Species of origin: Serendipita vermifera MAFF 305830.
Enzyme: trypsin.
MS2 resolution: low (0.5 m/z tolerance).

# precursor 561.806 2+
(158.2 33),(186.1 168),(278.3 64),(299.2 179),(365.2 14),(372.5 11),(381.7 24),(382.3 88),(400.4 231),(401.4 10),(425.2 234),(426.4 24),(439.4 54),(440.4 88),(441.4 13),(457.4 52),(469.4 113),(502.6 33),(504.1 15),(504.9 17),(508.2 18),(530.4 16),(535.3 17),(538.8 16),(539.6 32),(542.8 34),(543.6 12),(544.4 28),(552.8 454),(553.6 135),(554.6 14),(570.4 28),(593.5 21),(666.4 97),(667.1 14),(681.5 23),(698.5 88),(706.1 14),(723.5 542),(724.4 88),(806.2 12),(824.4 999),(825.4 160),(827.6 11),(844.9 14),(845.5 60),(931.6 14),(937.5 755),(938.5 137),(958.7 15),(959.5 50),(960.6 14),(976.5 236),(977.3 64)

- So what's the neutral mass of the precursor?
  The value is 1121.597 Da, the product of (m/z − 1.00728) and 2.

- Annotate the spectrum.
  * 158.2 = a2
* 186.1 = b2
* 278.3 = y2
* 299.2 = b3
* 382.3 = b4-H2O
* 400.4 = b4
* 401.4 = b4 iso1
* 425.2 = y3
* 426.4 = y3 iso1
* 439.4 = b5-H2O
* 457.4 = b5
* 469.4 = y8++
* 552.8 = prec-H2O++
* 570.4 = b6
* 666.4 = y5
* 681.5 = b7-NH3
* 698.5 = b7
* 723.5 = y6
* 724.4 = y6 iso1
* 824.4 = y7
* 825.4 = y7 iso1
* 845.5 = b8
* 937.5 = y8
* 938.5 = y8 iso1
* 959.5 = b9-NH3
* 960.6 = b9-NH3 iso1
* 976.5 = b9
* 977.3 = b9 iso1

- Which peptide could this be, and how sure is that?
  {"[Carbamidomethyl]-GAITGLQFMK": "85%", "other": "15%"}

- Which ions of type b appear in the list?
  b2, b3, b4, b5, b6, b7, b8 and b9.